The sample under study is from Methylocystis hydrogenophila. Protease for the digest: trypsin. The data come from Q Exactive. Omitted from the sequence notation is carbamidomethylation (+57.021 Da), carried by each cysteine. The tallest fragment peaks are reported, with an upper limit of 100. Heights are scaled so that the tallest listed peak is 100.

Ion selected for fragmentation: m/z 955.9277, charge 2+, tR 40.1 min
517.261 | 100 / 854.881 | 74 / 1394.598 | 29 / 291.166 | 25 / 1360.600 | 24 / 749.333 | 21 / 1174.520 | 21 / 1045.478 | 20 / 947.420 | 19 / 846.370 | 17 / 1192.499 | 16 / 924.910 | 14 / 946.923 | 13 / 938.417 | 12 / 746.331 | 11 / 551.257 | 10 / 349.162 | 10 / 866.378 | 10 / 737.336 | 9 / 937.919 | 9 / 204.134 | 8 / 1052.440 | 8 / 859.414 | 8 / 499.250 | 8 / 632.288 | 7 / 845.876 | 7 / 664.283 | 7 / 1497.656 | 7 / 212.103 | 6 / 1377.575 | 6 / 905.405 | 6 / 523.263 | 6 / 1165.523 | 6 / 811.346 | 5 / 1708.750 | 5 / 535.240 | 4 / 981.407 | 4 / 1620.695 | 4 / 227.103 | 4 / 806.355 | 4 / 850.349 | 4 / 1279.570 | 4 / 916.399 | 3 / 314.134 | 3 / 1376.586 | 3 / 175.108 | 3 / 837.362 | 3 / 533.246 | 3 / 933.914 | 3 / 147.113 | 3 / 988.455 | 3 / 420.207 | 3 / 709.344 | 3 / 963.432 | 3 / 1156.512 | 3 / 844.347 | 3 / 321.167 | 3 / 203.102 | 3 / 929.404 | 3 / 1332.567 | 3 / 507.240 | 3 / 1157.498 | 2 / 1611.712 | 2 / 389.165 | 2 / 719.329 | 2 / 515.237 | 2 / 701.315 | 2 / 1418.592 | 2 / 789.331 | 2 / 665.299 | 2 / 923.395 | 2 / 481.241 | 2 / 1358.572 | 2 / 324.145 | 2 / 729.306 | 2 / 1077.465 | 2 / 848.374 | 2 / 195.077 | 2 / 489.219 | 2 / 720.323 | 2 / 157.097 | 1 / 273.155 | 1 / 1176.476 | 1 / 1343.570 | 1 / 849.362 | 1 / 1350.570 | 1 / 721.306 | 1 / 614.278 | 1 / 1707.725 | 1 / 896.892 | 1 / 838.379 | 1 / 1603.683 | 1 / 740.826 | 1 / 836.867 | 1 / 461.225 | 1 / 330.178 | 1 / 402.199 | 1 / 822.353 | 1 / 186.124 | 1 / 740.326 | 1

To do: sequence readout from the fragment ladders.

The 2+ precursor ion, m/z 955.9277, has neutral mass 1909.841 Da.

y ions, from the C-terminus, starting at water plus a proton (19.018):
y1 147.113: +128.095 = K
y2 204.134: +57.021 = G
y3 291.166: +87.032 = S
y4 420.207: +129.041 = E
y5 517.261: +97.054 = P
y6 632.288: +115.027 = D
y7 746.331: +114.043 = N
y8 859.414: +113.083 = L/I
y9 988.455: +129.041 = E
y10 1045.478: +57.023 = G
y11 1174.520: +129.042 = E
y12 1360.600: +186.080 = W
y13 1497.656: +137.056 = H
y14 1611.712: +114.056 = N
y15 1708.750: +97.038 = P
Spacing between the final y ion and MH+: 202.10 = possibly T + T

For the b series, read from the N-terminus and start from a proton (1.007):
b2 203.102: +202.095 = a gap that fits A + M, or T + T (order open)
b(n) 551.257: +348.155 = a gap, not read here
b(n) 737.336: +186.079 = W
b(n) 866.378: +129.042 = E
b(n) 923.395: +57.017 = G
b(n) 1052.440: +129.045 = E
b(n) 1165.523: +113.083 = L/I
b(n) 1279.570: +114.047 = N
b(n) 1394.598: +115.028 = D
b(n) 1620.695: +226.097 = a gap that fits E + P (order open)
b(n) 1707.725: +87.030 = S
Gap from the last b ion to MH+ - H2O: 185.11 = a gap that fits G + K (order open)

That gives <202.095>PNHWEGELNDPESGK; these steps do not settle the rest. Mass does not tell L from I, so L stands for either.

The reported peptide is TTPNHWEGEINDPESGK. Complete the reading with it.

202.095 Da is TT, whose residues add up to 202.095.
The whole peptide comes to 1909.844 Da, against 1909.841 measured.

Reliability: secure
Explained peaks: y1 147.113; a2 175.108; y2-H2O 186.124; b2 203.102; y2 204.134; int(PN) 212.103; int(PE) 227.103; y3-H2O 273.155; y3 291.166; int(PES) 314.134; int(HW) 324.145; int(PNH) 349.162; y4-H2O 402.199; y4 420.207; y5-H2O 499.250; y5 517.261; a5 523.263; b5-H2O 533.246; int(PNHW) 535.240; b5 551.257; y6-H2O 614.278; y6 632.288; int(PNHWE) 664.283; a6 709.344; b6-H2O 719.329; int(PNHWEG) 721.306; y7-NH3 729.306; b6 737.336; y13-H2O^2 740.326; y13-NH3^2 740.826; y7 746.331; y13^2 749.333; y14^2 806.355; a7 838.379; y15-H2O^2 845.876; y15-NH3^2 846.370; b7-H2O 848.374; y15^2 854.881; y8 859.414; b7 866.378; y16-NH3^2 896.892; y16^2 905.405; b8 923.395; p-H2O^2 946.923; p-NH3^2 947.420; y9 988.455; y10 1045.478; b9 1052.440; y11-H2O 1156.512; y11-NH3 1157.498; b10 1165.523; y11 1174.520; b11 1279.570; y12-NH3 1343.570; y12 1360.600; b12-H2O 1376.586; b12-NH3 1377.575; b12 1394.598; y13 1497.656; y14 1611.712; b14 1620.695; b15 1707.725; y15 1708.750